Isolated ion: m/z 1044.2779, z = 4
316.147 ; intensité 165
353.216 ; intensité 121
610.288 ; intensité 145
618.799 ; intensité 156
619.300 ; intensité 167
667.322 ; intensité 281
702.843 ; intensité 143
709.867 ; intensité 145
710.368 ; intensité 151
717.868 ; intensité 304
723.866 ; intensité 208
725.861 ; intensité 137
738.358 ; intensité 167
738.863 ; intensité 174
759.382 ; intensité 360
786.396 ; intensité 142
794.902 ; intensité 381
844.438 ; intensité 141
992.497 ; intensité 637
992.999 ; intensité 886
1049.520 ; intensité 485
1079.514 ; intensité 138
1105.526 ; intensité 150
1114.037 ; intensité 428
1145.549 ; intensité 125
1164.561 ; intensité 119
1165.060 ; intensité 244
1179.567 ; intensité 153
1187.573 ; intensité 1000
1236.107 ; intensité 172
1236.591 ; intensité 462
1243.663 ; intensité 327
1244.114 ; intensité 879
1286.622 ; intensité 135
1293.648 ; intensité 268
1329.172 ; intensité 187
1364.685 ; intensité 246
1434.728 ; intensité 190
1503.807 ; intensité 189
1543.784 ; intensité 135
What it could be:
1) IGNSLQDHGVTNPLAAVIFENPAVNSFTFTLQNRFEGR (highly likely, 90%)
PTMs: none; Chemical formula: C186H285N53O57; Calculated monoisotopic mass: 4173.1032 Da; Bonds covered: 10 of 37; Protein: F-lectin (A0A190KRF1)
Explained peaks:
- y17²⁺, 992.497
- y18²⁺, 1049.520
- y19²⁺, 1114.037
- y20²⁺, 1187.573
- y21²⁺, 1244.114
- y22²⁺, 1293.648
- y23²⁺, 1329.172
- y24²⁺, 1364.685
- b12, 1236.591
- b12²⁺, 618.799
- b13²⁺, 667.322
- b14²⁺, 723.866
- b15²⁺, 759.382
- b16²⁺, 794.902
- b17²⁺, 844.438
- b11-NH3, 1105.526
- b12-NH3²⁺, 610.288
- b16-NH3²⁺, 786.396
- int. PLAA, 353.216
- b12²⁺ iso1, 619.300
- y17²⁺ iso1, 992.999

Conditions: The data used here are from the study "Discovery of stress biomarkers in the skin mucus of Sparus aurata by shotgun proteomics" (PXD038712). Species of origin: Sparus aurata. The sample: material: skin mucus; treatment: hypoxia. Proteins were cut into peptides with trypsin. Instrument of acquisition: Q Exactive.